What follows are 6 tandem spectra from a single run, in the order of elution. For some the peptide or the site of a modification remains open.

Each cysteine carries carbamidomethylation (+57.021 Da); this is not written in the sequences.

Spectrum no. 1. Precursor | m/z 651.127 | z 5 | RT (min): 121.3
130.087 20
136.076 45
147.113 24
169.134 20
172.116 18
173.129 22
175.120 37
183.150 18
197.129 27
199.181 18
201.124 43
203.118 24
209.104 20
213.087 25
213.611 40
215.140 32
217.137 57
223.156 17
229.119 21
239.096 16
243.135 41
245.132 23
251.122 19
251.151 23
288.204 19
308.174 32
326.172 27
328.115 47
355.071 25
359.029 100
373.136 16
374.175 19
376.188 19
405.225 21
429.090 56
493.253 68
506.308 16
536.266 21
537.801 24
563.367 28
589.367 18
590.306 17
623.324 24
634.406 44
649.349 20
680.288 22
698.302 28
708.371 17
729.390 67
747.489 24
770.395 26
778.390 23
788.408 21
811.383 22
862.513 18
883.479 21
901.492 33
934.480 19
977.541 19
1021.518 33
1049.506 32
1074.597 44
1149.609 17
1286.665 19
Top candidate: QDEPIDLFMIEIMEMKHKSETDTSLIR selected as M+2
Chance of being right: 90%
Formula: C140H229N35O47S3
Intensity explained: 15%
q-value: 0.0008
Peak assignments: 175.120 -> y1, 288.204 -> y2, 373.136 -> b3, 589.367 -> y5, 680.288 -> b6-H2O, 698.302 -> b6, 788.408 -> y7-NH3, 811.383 -> b7, 934.480 -> y8, 1021.518 -> y9, 1149.609 -> y10, 1286.665 -> y11

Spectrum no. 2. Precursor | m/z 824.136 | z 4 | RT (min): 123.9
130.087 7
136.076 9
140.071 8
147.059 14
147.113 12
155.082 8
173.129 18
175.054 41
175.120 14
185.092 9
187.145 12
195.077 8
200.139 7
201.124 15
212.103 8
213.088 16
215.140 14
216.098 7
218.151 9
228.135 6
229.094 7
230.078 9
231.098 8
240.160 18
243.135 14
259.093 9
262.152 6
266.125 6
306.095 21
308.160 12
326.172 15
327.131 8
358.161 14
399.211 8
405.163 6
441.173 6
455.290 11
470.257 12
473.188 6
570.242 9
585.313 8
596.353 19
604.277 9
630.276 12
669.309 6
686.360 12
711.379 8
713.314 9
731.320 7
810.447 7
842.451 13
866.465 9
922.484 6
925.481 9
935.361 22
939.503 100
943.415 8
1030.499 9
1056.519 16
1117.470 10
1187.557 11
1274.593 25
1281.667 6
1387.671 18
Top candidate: (carb)-MMVDKDGDVTVTNDGATILSMMDVDHQIAK
Chance of being right: 90%
Formula: C135H225N37O50S4
Intensity explained: 37%
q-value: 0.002
Peak assignments: 130.087 -> y1-NH3, 147.059 -> a1, 147.113 -> y1, 175.054 -> b1, 200.139 -> y2-H2O, 201.124 -> y2-NH3, 218.151 -> y2, 306.095 -> b2, 405.163 -> b3, 596.353 -> y5, 630.276 -> b5-H2O, 711.379 -> y6, 810.447 -> y7, 925.481 -> y8, 935.361 -> b8, 1030.499 -> y19 2+, 1056.519 -> y9, 1117.470 -> b10-H2O, 1187.557 -> y10, 1274.593 -> y11, 1387.671 -> y12

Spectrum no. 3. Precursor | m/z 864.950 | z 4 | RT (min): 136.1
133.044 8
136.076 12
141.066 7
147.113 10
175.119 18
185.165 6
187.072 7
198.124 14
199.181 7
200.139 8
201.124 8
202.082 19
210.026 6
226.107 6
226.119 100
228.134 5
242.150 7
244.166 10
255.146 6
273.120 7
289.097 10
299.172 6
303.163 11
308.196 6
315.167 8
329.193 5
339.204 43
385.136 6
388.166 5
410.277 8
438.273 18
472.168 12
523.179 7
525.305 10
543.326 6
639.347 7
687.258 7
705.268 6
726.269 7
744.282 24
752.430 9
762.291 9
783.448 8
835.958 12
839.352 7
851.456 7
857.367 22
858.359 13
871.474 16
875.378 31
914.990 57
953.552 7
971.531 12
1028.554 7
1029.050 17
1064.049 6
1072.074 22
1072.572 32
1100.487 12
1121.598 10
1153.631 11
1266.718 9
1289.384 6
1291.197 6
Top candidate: EGTDSSQGIPQLVSNISACQVIAEAVRTTLGPR selected as M+2
Chance of being right: 85%
Formula: C144H244N44O52S
Intensity explained: 81%
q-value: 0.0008
Peak assignments: 133.044 -> Imm-C(cam), 175.119 -> y1, 187.072 -> b2, 198.124 -> int. PQ-CO, 200.139 -> int. NI-CO, 201.124 -> int. IS, 202.082 -> int. SN, 226.119 -> int. PQ, 228.134 -> int. NI, 242.150 -> int. QL, 255.146 -> y2-NH3, 273.120 -> int. SQG, 289.097 -> int. CQ, 299.172 -> int. QGI, 315.167 -> int. SNI, 329.193 -> y3, 339.204 -> int. IPQ, 385.136 -> b4-H2O, 388.166 -> int. CQV, 438.273 -> int. PQLV, 472.168 -> b5-H2O, 525.305 -> int. PQLVS, 543.326 -> y5, 639.347 -> int. PQLVSN, 687.258 -> b7-H2O, 705.268 -> b7, 744.282 -> b8-H2O, 762.291 -> b8, 783.448 -> y7-NH3, 835.958 -> y15 2+, 857.367 -> b9-H2O, 871.474 -> y16 2+, 875.378 -> b9, 914.990 -> y17 2+, 953.552 -> y9-NH3, 971.531 -> y18 2+, 1028.554 -> y19 2+, 1029.050 -> y19 2+ isotope, 1072.074 -> y20 2+, 1072.572 -> y20 2+ isotope, 1100.487 -> b11, 1121.598 -> y21 2+, 1153.631 -> y11-NH3, 1266.718 -> y12-NH3

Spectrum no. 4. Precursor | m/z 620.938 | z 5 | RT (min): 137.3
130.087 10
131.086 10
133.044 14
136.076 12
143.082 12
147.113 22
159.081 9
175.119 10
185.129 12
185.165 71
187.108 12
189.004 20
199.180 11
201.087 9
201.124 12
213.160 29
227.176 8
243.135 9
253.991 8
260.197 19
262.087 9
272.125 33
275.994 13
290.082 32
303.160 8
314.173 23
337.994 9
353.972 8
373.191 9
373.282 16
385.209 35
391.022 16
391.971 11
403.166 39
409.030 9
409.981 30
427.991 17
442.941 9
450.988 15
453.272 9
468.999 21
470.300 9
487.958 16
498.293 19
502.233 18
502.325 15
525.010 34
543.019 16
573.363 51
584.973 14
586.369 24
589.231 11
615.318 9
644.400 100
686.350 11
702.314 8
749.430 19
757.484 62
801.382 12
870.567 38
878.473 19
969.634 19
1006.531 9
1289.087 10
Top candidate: VLCELADLQDKEVGDGTTSVVIIAAELLK selected as M+1
Chance of being right: 95%
Formula: C135H231N33O47S
Intensity explained: 62%
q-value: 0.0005
Peak assignments: 130.087 -> y1-NH3, 133.044 -> Imm-C(cam), 143.082 -> int. AA, 147.113 -> y1, 185.129 -> int. LA, 185.165 -> a2, 187.108 -> int. SV, 199.180 -> int. II-CO, 201.087 -> int. AE, 213.160 -> b2, 227.176 -> int. II, 243.135 -> int. EL, 260.197 -> y2, 262.087 -> int. CE-CO, 272.125 -> int. VGD, 290.082 -> int. CE, 314.173 -> int. ELA, 373.191 -> b3, 373.282 -> y3, 385.209 -> int. IAAE, 403.166 -> int. LCE, 502.233 -> b4, 502.325 -> y4, 573.363 -> y5, 615.318 -> b5, 644.400 -> y6, 686.350 -> b6, 757.484 -> y7, 801.382 -> b7, 870.567 -> y8, 969.634 -> y9

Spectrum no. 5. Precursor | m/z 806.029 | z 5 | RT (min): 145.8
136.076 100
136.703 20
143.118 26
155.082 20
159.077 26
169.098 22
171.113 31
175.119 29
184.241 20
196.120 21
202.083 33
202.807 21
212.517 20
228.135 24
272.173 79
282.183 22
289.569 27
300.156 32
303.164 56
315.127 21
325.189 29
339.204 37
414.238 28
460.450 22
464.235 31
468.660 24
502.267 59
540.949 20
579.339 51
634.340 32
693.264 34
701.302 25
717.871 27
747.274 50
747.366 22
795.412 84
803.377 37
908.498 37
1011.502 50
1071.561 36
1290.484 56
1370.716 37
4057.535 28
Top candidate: VATAQDDITGDGTTSNVLIIGELLKQADLYISEGLHPR selected as M+2
Chance of being right: 55%
Peak assignments: 136.076 -> Imm-Y, 143.118 -> a2, 171.113 -> b2, 175.119 -> y1, 272.173 -> y2, 300.156 -> int. IGE, 325.189 -> b4-H2O, 414.238 -> int. SNVL, 579.339 -> y5, 795.412 -> y7, 908.498 -> y8, 1071.561 -> y9, 1370.716 -> y12

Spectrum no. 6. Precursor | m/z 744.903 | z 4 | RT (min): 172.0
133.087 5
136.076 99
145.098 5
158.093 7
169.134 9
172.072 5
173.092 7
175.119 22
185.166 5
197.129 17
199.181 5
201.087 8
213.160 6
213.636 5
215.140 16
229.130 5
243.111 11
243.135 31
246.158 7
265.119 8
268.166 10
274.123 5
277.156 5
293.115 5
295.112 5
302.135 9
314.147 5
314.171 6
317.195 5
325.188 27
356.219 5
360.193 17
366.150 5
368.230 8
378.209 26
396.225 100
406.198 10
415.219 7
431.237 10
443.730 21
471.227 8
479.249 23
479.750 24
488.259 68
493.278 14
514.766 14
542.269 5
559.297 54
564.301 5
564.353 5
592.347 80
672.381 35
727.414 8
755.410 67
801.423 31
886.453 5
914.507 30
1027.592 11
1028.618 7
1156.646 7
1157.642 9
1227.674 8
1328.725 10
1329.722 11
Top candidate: IGVGAPVYMAAVLEYLTAEILELAGNAAR selected as M+1
Chance of being right: 75%
Runners-up: ISVGAPVYMAAVIEYLAAEILELAGNAAR selected as M+1 (prob. 10%)
Peak assignments (best match): 136.076 -> Imm-Y, 158.093 -> y1-NH3, 175.119 -> y1, 229.130 -> y2-NH3, 243.111 -> int. AGN, 246.158 -> y2, 268.166 -> int. APV, 274.123 -> int. MAA, 302.135 -> int. TAE, 314.147 -> int. AGNA, 314.171 -> int. AEI, 317.195 -> y3, 325.188 -> int. VGAP, 356.219 -> int. EIL, 360.193 -> int. PVY, 366.150 -> int. YMA, 406.198 -> int. LEY, 415.219 -> int. LTAE, 431.237 -> y4, 488.259 -> y5, 542.269 -> y6-NH3, 559.297 -> y6, 672.381 -> y7, 801.423 -> y8, 914.507 -> y9, 1027.592 -> y10, 1156.646 -> y11, 1157.642 -> y11 isotope, 1227.674 -> y12, 1328.725 -> y13, 1329.722 -> y13 isotope

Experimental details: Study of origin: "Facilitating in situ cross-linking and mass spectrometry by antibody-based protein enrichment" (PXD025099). Species sampled: Homo sapiens. Recorded for this sample: material: cells; treatment: in situ cross-linking with DSS; extract: anti-CCT antibody immunoprecipitation. The protease here was trypsin. The instrument was Q Exactive HF, and the fragmentation method was HCD.